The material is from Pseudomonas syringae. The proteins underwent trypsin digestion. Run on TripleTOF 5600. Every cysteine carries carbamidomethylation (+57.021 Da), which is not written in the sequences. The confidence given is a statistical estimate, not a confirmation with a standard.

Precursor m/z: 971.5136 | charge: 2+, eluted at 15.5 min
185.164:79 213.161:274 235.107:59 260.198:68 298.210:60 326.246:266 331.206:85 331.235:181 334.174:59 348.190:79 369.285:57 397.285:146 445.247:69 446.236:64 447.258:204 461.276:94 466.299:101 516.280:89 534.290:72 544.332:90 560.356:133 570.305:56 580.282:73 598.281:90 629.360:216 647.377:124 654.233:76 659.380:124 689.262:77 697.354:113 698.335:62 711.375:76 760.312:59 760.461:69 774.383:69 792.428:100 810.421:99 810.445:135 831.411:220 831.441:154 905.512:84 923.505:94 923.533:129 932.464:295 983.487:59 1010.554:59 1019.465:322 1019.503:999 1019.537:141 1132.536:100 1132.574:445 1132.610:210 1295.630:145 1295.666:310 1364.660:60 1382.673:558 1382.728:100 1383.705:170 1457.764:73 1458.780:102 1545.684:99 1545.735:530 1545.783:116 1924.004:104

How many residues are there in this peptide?
Peptide length = 18 residues.

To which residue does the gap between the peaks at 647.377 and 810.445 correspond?
Subtraction gives 163.068, which matches the residue mass of tyrosine (Y) (163.063).

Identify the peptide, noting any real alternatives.
VLLAYSYISTGDDNVAIK [99%]

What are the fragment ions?
1019.503: y10; 1382.673: y13; 1545.735: y14; 1132.574: y11; 932.464: y9; 213.161: b2; 326.246: b3; 831.411: y8; 629.360: b6-H2O; 331.235: y3; 397.285: b4; 1295.630: y12; 810.445: b7; 923.533: b8; 659.380: y6; 647.377: b6; 792.428: b7-H2O; 461.276: LLAY internal; 905.512: b8-H2O; 185.164: a2; 348.190: LAY internal; 260.198: y2; 1364.660: y13-H2O; 235.107: AY internal; 1010.554: b9; 369.285: a4

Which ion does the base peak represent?
Assignment for m/z 1019.503: y10, i.e. the last 10 residues (STGDDNVAIK), charge 1+.

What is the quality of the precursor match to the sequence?
Referenced to the computed m/z of 971.5120, the error is +1.6 ppm.